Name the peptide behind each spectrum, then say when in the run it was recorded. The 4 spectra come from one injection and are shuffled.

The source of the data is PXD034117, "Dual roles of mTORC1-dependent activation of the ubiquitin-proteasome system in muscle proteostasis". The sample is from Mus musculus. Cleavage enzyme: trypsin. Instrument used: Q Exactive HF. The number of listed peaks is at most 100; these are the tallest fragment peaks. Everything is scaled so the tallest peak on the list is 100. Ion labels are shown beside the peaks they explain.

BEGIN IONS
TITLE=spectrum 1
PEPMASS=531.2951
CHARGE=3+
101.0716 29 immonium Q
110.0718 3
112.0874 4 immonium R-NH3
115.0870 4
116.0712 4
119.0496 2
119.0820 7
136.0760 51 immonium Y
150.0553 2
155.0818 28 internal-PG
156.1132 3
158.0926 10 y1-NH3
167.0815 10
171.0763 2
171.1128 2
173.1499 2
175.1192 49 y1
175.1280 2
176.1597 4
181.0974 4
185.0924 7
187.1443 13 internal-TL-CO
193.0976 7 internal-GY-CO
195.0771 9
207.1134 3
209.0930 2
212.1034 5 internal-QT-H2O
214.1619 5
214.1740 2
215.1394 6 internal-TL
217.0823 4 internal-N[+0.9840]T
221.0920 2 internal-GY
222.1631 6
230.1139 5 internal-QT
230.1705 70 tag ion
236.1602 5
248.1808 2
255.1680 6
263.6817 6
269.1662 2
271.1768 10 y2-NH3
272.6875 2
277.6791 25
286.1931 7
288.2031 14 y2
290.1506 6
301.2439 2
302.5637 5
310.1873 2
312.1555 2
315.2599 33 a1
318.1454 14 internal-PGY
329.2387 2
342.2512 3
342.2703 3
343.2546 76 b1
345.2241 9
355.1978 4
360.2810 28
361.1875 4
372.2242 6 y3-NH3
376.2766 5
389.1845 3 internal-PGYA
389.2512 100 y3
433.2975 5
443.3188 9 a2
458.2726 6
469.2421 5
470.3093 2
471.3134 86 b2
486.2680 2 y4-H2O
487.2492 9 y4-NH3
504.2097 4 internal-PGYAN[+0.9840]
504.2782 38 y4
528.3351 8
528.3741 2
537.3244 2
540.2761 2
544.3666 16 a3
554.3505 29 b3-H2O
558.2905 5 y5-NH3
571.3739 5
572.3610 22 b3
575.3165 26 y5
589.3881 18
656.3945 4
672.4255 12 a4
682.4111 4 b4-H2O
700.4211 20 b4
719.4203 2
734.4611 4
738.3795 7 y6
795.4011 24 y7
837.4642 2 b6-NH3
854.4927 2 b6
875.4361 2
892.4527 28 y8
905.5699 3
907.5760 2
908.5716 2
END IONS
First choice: [+229.1629]-IQTQPGYAN[+0.9840]TLR
P(correct): 99%
Elution time: 40.0 minutes

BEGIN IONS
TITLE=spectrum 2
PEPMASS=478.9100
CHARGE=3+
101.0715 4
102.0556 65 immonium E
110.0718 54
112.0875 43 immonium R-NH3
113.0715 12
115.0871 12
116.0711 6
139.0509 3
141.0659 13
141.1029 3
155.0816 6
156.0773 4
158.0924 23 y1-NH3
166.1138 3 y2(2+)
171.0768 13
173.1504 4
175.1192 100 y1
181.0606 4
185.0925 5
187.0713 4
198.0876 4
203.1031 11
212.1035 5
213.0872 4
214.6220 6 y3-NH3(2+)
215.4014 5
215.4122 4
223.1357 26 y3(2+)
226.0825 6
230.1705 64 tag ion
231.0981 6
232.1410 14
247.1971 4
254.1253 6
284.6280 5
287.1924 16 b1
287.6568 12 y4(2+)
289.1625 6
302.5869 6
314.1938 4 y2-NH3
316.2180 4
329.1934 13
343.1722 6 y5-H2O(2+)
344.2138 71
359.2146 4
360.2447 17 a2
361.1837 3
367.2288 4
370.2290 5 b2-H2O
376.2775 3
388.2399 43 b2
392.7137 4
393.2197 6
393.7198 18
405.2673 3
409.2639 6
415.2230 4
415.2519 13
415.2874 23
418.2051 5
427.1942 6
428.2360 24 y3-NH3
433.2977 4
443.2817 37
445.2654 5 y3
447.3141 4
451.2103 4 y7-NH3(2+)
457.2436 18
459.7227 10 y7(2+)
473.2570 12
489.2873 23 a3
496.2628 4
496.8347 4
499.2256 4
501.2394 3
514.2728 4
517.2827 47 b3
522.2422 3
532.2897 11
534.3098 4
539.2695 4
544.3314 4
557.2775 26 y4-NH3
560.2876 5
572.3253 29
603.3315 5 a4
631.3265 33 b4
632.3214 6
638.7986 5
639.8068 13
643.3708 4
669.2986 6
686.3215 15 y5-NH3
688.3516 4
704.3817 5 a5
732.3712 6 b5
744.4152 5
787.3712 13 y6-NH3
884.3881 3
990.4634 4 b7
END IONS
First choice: [+229.1629]-GTENTEENRR
P(correct): 99%
Elution time: 10.3 minutes

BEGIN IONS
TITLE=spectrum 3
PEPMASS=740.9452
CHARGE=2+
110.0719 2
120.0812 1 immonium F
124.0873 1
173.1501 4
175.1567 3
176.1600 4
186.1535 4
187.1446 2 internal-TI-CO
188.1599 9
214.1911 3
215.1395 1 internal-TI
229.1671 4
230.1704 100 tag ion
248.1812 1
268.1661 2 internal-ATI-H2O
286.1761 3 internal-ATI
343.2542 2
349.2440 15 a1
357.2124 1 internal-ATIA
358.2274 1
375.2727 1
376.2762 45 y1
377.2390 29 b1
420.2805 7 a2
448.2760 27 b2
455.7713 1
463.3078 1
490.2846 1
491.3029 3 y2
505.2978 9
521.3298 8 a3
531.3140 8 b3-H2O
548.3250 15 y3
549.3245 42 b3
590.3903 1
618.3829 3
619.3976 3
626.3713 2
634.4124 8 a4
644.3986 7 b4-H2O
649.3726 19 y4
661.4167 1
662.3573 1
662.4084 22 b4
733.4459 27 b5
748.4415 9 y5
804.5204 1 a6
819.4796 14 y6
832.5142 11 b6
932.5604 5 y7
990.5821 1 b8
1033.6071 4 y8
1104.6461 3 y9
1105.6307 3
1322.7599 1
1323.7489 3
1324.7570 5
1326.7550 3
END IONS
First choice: [+229.1629]-FATIAVTGDK[+229.1629]
P(correct): 99%
Elution time: 54.4 minutes

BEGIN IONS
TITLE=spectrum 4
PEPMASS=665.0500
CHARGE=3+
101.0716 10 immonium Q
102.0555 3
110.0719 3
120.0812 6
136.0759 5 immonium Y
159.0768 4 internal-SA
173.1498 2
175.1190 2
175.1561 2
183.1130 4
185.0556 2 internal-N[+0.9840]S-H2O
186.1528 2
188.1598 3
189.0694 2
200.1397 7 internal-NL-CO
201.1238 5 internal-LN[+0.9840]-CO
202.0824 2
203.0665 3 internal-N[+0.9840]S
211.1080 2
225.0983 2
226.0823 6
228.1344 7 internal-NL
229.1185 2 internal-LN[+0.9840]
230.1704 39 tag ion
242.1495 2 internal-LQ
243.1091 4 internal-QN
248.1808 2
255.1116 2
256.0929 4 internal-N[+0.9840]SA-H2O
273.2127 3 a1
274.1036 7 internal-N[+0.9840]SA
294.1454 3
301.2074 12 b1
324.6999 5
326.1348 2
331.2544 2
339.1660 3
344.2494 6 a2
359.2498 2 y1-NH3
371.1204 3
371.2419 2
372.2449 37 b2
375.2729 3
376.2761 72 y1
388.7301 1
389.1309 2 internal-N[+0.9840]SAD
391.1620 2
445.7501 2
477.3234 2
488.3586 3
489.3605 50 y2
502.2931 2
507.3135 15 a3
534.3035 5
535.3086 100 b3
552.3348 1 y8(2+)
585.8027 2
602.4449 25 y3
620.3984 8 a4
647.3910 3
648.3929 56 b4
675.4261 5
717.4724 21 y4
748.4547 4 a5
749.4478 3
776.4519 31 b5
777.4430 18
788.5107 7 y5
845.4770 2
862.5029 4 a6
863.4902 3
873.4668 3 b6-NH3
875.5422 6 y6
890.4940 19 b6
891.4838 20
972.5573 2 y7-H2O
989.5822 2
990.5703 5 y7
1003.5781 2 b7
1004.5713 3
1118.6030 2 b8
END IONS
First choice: [+229.1629]-AAYLQNLN[+0.9840]SADLLK[+229.1629]
P(correct): 99%
Elution time: 73.4 minutes